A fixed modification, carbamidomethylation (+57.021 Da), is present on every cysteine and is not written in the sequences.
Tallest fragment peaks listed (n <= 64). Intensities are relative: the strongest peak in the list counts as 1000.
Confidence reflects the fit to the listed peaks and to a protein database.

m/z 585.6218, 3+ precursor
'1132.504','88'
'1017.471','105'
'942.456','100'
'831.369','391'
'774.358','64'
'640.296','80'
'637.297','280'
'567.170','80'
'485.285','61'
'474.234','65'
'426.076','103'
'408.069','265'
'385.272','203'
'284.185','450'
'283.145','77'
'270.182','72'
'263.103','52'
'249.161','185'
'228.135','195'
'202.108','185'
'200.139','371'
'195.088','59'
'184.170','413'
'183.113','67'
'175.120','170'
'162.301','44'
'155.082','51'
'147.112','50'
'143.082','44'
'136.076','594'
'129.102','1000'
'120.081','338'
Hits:
1) AKLYFDSVGHYSRPD 0.99
Mods: none | Theoretical neutral mass: 1753.8424 Da | Mass error: +0.7 ppm | Bonds covered: 8 of 14 | Order taken from the database: A1-K2, L3-Y4, S7-V8, S12-D15
Marked peaks:
mz,ion
474.234,y4
637.297,y5
774.358,y6
831.369,y7
1017.471,y9
1132.504,y10
640.296,y11 2+
200.139,b2
183.113,b2-NH3
120.081,F immonium
136.076,Y immonium

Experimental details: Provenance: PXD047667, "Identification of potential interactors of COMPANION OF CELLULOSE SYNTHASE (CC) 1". Origin (species): Arabidopsis thaliana. Recorded for this sample: material: seedlings; time: 10 days growth; medium: liquid half-strength Murashige and Skoog with 1% sucrose; extract: microsomal fraction, anti-GFP immunoprecipitation. Peptides were generated by digestion with trypsin. Spectra were recorded on Q Exactive HF using HCD fragmentation.